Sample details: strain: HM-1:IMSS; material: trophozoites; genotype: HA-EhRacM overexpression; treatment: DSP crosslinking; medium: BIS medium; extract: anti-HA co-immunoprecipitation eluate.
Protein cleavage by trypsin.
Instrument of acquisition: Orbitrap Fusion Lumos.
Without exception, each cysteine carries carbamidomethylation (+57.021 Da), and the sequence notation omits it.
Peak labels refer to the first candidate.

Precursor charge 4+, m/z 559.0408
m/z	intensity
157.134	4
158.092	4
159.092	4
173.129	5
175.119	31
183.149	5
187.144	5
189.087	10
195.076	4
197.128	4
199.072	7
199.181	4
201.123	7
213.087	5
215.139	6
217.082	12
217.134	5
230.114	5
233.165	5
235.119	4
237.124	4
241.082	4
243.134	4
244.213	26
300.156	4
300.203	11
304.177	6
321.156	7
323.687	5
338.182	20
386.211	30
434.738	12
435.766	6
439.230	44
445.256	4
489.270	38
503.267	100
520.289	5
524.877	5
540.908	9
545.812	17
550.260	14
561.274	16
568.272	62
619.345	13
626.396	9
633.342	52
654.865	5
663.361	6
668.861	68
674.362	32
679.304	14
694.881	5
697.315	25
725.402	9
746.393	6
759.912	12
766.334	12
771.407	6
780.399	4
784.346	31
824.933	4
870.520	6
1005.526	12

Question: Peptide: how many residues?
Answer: 18 residues long.

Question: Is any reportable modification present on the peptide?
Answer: Nope.

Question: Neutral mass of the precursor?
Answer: 2232.134 Da, where the mass equals 4 times (m/z − 1.00728).

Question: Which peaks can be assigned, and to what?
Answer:
  158.092 y1-17
  173.129 int. LS-28
  175.119 y1
  189.087 int. SE-28
  199.072 int. SE-18
  201.123 int. LS
  215.139 int. EL-28
  217.082 int. SE
  235.119 int. PH
  243.134 int. EL
  304.177 b2
  321.156 y2-17
  338.182 y2
  386.211 b6^2
  434.738 b7^2
  439.230 y3
  445.256 int. LPPH
  503.267 b8^2
  550.260 y4-18
  561.274 b4
  568.272 y4
  633.342 b10^2
  663.361 int. PPHIFA
  668.861 b11^2
  674.362 b5
  679.304 y5-18
  697.315 y5
  725.402 b12^2
  759.912 b13-18^2
  766.334 y6-18
  771.407 b6
  780.399 y13^2
  784.346 y6
  824.933 b14-17^2
  1005.526 b8

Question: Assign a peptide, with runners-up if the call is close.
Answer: FRQELPPHIFALSEETYR (confidence 99%)

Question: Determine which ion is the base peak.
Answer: At m/z 503.267: b8^2, corresponding to the first 8 residues (FRQELPPH), charge 2+.

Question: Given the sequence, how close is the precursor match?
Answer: Against the calculated m/z of 559.0405, the error is +0.6 ppm.